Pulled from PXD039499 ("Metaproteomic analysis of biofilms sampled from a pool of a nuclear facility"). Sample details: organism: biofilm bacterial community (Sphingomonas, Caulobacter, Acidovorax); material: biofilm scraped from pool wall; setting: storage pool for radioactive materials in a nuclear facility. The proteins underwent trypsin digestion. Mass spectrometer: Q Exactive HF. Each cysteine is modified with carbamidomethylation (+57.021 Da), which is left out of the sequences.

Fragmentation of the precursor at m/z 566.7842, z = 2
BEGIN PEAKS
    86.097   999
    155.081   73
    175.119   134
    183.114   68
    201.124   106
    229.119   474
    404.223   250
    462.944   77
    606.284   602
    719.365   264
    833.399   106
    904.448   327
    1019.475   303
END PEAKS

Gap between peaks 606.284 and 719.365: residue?
A gap of 113.081 fits leucine or isoleucine (L/I), residue mass 113.084.

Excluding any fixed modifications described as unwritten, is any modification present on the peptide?
None to report.

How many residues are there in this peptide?
10 residues long.

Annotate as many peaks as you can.
* 86.097 = imm(L/I)
* 606.284 = y5
* 229.119 = b2
* 904.448 = y8
* 1019.475 = y9
* 719.365 = y6
* 404.223 = y3
* 175.119 = y1
* 201.124 = a2
* 833.399 = y7

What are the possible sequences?
IDANLSDTQR, 0.99

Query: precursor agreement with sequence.
Calc. m/z 566.7833, error +1.6 ppm.